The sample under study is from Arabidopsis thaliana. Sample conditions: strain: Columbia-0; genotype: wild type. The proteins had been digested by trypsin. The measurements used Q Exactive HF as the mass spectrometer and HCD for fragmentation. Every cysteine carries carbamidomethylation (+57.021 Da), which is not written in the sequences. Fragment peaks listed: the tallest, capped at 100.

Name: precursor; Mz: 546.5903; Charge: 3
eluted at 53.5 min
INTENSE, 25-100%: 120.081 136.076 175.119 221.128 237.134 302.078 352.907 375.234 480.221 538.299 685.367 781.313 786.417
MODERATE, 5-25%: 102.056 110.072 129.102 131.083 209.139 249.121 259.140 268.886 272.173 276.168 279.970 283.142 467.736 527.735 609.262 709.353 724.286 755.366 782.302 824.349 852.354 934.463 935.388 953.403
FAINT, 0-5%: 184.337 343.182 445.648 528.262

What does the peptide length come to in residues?
14 residues long.

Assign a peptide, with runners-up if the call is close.
- HVNEEDGATFYVTR (99%)

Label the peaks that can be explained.
538.299 [y4], 120.081 [imm. F], 685.367 [y5], 375.234 [y3], 786.417 [y6], 781.313 [b7], 175.119 [y1], 480.221 [b4], 221.128 [int TF-CO], 136.076 [imm. Y], 237.134 [b2], 110.072 [imm. H], 209.139 [a2], 935.388 [b9-H2O], 276.168 [y2], 724.286 [b6], 852.354 [b8], 609.262 [b5], 824.349 [a8], 102.056 [imm. E], 259.140 [y2-NH3], 249.121 [int TF], 953.403 [b9], 343.182 [y5(2+)]